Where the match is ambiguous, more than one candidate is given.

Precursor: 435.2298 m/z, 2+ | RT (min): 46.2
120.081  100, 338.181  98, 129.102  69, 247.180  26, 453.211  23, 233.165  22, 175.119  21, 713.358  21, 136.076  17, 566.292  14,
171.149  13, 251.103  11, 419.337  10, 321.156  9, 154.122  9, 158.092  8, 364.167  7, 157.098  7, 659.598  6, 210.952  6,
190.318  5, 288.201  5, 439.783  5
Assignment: GVFIDYR
How sure: almost certain
Molecular formula: C41H60N10O11; Calculated monoisotopic mass: 868.4443 Da; Error: +0.9 ppm; Share of listed intensity explained: 75%; Bonds covered: 5 of 6
Fragment ions:
120.081,F immonium
129.102,a2
136.076,Y immonium
157.098,b2
158.092,y1-NH3
175.119,y1
321.156,y2-NH3
338.181,y2
453.211,y3
566.292,y4
713.358,y5

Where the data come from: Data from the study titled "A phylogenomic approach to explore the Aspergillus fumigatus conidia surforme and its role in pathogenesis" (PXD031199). The sample: material: conidial surface peptides (trypsin shaving); medium: potato dextrose agar. Digest: trypsin. Measurements were performed with Q Exactive HF as the instrument.